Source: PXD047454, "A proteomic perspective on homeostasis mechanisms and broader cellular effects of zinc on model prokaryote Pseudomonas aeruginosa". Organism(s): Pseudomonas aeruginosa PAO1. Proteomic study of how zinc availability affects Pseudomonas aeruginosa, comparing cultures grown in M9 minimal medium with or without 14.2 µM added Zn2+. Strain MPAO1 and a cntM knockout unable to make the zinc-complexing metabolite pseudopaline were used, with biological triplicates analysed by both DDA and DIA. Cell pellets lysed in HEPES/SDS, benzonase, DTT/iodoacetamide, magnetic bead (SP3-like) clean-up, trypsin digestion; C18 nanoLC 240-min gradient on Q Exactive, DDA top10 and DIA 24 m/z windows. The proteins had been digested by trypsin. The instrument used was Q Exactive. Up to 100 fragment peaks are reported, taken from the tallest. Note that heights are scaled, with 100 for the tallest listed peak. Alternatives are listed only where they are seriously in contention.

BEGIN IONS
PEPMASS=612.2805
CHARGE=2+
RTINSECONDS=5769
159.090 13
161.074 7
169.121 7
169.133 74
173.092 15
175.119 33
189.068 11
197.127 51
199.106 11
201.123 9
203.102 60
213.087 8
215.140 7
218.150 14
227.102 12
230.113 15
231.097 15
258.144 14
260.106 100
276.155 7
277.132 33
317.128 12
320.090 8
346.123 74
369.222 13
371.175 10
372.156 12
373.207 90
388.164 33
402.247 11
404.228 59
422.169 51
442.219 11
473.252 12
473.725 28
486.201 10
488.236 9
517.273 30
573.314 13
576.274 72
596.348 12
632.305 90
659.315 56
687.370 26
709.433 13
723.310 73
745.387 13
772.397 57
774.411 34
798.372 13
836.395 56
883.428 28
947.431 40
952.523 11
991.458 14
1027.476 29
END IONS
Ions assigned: {"218.150": "y2 +AK", "404.228": "y3 +W", "576.274": "y5 +GD", "723.310": "y6 +M[Oxidation]", "836.395": "y7 +I", "260.106": "b3 +AGM", "388.164": "b4 +Q", "201.123": "y2-NH3", "659.315": "y6-CH4SO", "772.397": "y7-CH4SO", "947.431": "y8-NH3", "473.725": "y8-H2O^2+", "317.128": "internal-GMQ", "320.090": "internal-M[Oxidation]GD", "159.090": "Imm-W"}
First choice: AGMQIM[Oxidation]GDWAK
Confidence: 99%
Mods: oxidation on M6; Molecular formula: C52H82N14O16S2; Calculated mass: 1222.5475 Da; Intensity explained: 38%; Bond coverage: 6 of 10; Protein match: Probable sugar-binding periplasmic protein (PA3190, Q9HZ48); Protein positions: 260-270; Neutral mass: 1222.546 Da; Order not fixed by the main ion series: A1-M3, G7-D8, A10-K11
Likely co-fragmented peptide: TEDMLPIC[Carbamidomethyl]DK (2+, m/z 611.28): b2 231.097, b3 346.123, y3 422.169, y5 632.305, y6 745.387, y8 991.458